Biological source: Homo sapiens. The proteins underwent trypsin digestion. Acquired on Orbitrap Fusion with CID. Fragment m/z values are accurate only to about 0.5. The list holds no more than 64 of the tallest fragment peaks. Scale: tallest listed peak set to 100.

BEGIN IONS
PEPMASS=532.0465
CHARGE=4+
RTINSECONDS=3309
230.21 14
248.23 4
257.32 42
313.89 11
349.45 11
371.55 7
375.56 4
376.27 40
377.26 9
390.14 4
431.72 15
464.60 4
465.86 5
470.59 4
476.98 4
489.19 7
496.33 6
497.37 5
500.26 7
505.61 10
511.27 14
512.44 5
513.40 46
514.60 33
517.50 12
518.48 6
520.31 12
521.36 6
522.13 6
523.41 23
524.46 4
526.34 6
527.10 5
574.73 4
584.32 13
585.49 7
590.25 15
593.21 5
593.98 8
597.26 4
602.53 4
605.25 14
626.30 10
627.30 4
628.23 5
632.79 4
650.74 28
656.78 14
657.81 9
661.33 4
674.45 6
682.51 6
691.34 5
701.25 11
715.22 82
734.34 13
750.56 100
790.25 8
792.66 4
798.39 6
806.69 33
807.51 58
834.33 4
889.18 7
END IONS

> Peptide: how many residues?
The peptide is 14 residues long.

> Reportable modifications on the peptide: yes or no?
Yes. Modification(s): a TMT 6/10/11-plex tag on the N-terminus and a TMT 6/10/11-plex tag on K14.

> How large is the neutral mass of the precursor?
That works out to 2124.157 Da: (m/z − 1.00728) × 4.

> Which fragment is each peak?
257.32 y2^2+, 313.89 y3^2+, 349.45 y4^2+, 376.27 y1, 377.26 y1 13C, 496.33 y2-17, 513.40 y2, 584.32 b8-18^2+ or b13^3+, 626.30 y3, 627.30 y3 13C, 650.74 b9^2+, 715.22 b10^2+, 750.56 b11^2+, 806.69 b12^2+

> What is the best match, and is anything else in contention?
[+229.1629]-ILEREGEENEALHK[+229.1629], near certain

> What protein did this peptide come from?
Ubiquitin carboxyl-terminal hydrolase 48 (USP48, Q86UV5), residues 697 to 710.

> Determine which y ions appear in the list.
y1, y2, y3 and y4.

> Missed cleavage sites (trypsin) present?
The number of missed sites is 1: after R4.